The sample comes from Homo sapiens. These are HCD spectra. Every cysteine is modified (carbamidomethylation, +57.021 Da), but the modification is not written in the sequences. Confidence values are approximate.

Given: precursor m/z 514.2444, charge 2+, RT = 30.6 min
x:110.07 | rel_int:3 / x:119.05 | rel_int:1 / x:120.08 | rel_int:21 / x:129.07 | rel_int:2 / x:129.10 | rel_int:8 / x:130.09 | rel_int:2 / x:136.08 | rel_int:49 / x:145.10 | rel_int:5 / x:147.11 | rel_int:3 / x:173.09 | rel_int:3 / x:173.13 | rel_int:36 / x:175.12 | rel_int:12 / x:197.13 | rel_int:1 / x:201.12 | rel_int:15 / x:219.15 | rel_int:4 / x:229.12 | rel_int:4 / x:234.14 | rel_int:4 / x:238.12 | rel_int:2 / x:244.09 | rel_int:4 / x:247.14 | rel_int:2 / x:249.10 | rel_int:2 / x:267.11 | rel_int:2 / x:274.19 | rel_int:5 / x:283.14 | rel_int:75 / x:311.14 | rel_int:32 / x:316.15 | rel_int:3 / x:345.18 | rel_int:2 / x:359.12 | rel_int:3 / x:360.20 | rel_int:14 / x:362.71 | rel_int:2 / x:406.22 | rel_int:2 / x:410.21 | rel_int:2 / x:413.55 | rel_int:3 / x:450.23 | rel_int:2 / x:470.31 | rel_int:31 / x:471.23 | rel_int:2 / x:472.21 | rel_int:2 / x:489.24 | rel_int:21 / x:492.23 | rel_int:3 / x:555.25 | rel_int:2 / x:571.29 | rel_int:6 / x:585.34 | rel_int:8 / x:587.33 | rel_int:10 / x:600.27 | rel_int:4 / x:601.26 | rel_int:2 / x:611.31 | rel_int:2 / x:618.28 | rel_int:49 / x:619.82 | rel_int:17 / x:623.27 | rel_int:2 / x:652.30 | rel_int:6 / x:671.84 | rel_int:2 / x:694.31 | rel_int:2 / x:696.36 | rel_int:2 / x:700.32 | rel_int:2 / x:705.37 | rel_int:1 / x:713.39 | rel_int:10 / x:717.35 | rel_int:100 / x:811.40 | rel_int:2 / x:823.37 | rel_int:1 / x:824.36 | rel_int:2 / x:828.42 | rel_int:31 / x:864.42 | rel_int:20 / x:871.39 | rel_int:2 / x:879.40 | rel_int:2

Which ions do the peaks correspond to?
imm F 120.08
imm Y 136.08
y1 175.12
internal VE-CO 201.12
internal FV-CO 219.15
internal VE 229.12
internal FV 247.14
a2 283.14
b2 311.14
y3 360.20
b3 410.21
y4-H2O 471.23
y4-NH3 472.21
y4 489.24
y5-H2O 600.27
y5 618.28
y6-NH3 700.32
y6 717.35
y7 864.42

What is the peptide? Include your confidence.
YFVEEGQR (99%)

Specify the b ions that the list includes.
b2 and b3.

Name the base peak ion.
m/z 717.35 is assigned as y6, that is, the last 6 residues (VEEGQR), charge 1+.

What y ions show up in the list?
y1, y3, y4, y5, y6 and y7.

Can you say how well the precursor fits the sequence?
Computed m/z 514.2458, giving -2.7 ppm error.